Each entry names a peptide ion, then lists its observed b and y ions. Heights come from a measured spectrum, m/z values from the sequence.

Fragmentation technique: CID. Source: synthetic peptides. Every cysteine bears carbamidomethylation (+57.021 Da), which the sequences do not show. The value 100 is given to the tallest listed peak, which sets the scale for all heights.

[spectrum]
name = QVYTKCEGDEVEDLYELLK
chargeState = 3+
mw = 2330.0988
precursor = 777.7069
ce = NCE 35
ProductMz & I & Annotation \\
228.134 & 1 & b2 \\
260.197 & 5 & y2 \\
310.674 & 1 & b5++ \\
373.281 & 15 & y3 \\
390.689 & 2 & b6++ \\
391.198 & 2 & b3 \\
447.253 & 3 & y7++ \\
455.210 & 4 & b7++ \\
492.245 & 8 & b4 \\
502.324 & 21 & y4 \\
511.774 & 4 & y8++ \\
541.235 & 4 & b9++ \\
561.308 & 8 & y9++ \\
605.756 & 15 & b10++ \\
620.340 & 5 & b5 \\
625.829 & 3 & y10++ \\
655.290 & 18 & b11++ \\
665.387 & 58 & y5 \\
683.343 & 4 & y11++ \\
711.854 & 11 & y12++ \\
719.811 & 15 & b12++ \\
778.471 & 1 & y6 \\
833.867 & 5 & b14++ \\
856.390 & 10 & y14++ \\
893.498 & 64 & y7 \\
909.413 & 3 & b7 \\
915.399 & 5 & b15++ \\
920.438 & 13 & y15++ \\
966.435 & 3 & b8 \\
970.961 & 35 & y16++ \\
979.920 & 5 & b16++ \\
1022.540 & 100 & y8 \\
1036.462 & 12 & b17++ \\
1052.493 & 98 & y17++ \\
1081.462 & 4 & b9 \\
1093.004 & 16 & b18++ \\
1102.027 & 2 & y18++ \\
1121.609 & 25 & y9 \\
1210.505 & 3 & b10 \\
1250.651 & 14 & y10 \\
1309.573 & 2 & b11 \\
1365.678 & 1 & y11 \\
1422.700 & 5 & y12 \\

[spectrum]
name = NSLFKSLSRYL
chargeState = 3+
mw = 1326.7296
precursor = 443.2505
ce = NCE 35
ProductMz & I & Annotation \\
202.082 & 14 & b2 \\
269.653 & 5 & y4++ \\
295.165 & 2 & y2 \\
315.166 & 11 & b3 \\
326.195 & 3 & y5++ \\
339.184 & 1 & b6++ \\
369.711 & 6 & y6++ \\
395.727 & 5 & b7++ \\
433.758 & 8 & y7++ \\
451.266 & 3 & y3 \\
462.235 & 2 & b4 \\
507.293 & 100 & y8++ \\
538.298 & 40 & y4 \\
563.835 & 95 & y9++ \\
590.330 & 3 & b5 \\
598.825 & 5 & b10++ \\
607.351 & 17 & y10++ \\
651.382 & 3 & y5 \\
677.362 & 2 & b6 \\
738.414 & 4 & y6 \\

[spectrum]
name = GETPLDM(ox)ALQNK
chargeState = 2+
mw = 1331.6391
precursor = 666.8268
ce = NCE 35
ProductMz & I & Annotation \\
261.156 & 4 & y2 \\
288.119 & 5 & b3 \\
389.214 & 7 & y3 \\
498.256 & 2 & b5 \\
502.298 & 4 & y4 \\
523.271 & 100 & y9++ \\
573.795 & 45 & y10++ \\
613.283 & 5 & b6 \\
720.371 & 9 & y6 \\
760.318 & 2 & b7 \\
831.355 & 3 & b8 \\
835.398 & 8 & y7 \\
944.439 & 9 & b9 \\
948.482 & 2 & y8 \\
1045.535 & 23 & y9 \\
1072.498 & 6 & b10 \\
1146.582 & 2 & y10 \\
1186.541 & 3 & b11 \\

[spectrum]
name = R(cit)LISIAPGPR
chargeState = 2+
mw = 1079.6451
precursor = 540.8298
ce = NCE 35
ProductMz & I & Annotation \\
175.119 & 4 & y1 \\
249.145 & 4 & y5++ \\
271.176 & 17 & b2 \\
272.172 & 4 & y2 \\
292.692 & 1 & b5++ \\
328.211 & 1 & b6++ \\
329.193 & 3 & y3 \\
349.203 & 2 & y7++ \\
384.261 & 23 & b3 \\
405.248 & 30 & b8++ \\
426.246 & 74 & y4 \\
453.774 & 13 & b9++ \\
462.287 & 11 & y9++ \\
471.293 & 9 & b4 \\
497.283 & 100 & y5 \\
584.377 & 16 & b5 \\
610.367 & 21 & y6 \\
655.414 & 16 & b6 \\
697.399 & 60 & y7 \\
752.466 & 1 & b7 \\
809.488 & 14 & b8 \\
810.483 & 72 & y8 \\
906.541 & 3 & b9 \\
923.567 & 4 & y9 \\

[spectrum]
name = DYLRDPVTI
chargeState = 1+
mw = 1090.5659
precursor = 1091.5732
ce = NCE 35
ProductMz & I & Annotation \\
429.271 & 2 & y4 \\
548.283 & 24 & b4 \\
663.310 & 54 & b5 \\
700.399 & 2 & y6 \\
813.483 & 3 & y7 \\
859.431 & 3 & b7 \\
960.479 & 6 & b8 \\
976.546 & 100 & y8 \\